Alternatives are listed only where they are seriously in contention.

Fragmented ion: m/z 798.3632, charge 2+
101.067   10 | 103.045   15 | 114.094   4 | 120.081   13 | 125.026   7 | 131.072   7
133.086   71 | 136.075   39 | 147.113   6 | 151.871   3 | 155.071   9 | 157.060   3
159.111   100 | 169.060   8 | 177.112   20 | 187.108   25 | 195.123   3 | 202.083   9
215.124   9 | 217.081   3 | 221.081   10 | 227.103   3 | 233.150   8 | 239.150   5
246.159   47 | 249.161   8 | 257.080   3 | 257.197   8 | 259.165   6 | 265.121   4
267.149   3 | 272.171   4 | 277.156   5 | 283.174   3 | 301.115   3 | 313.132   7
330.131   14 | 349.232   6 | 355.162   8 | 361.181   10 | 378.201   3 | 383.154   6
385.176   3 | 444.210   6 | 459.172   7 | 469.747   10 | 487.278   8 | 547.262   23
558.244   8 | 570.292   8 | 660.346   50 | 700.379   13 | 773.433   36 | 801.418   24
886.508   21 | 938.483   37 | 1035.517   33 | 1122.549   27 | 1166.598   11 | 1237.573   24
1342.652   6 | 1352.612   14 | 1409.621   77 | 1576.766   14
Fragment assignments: y_2 +AR at 246.159, y_3 +D at 361.181, y_4 +W at 547.262, y_5 +L at 660.346, y_6 +I at 773.433, y_7 +L at 886.508, y_8 +C[+45.9877] at 1035.517, y_9 +S at 1122.549, y_10 +D at 1237.573, y_11 +D at 1352.612, y_12 +G at 1409.621, b_2 +SV at 187.108, a_2 at 159.111
Hits:
#1 SVGDDSC[+45.9877]LILWDAR - 99%
Mods: methylthio (MMTS) blocking on C7; Precursor mass error: -0.1 ppm; Intensity explained: 49%; Backbone bonds with an ion: 11 of 13; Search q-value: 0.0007

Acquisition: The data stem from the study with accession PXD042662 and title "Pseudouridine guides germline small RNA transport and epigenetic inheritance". Sample origin: Arabidopsis thaliana. Sample details: extract: anti-GFP immunoprecipitation. Cleaved with trypsin. MS/MS acquired on Orbitrap Exploris 480.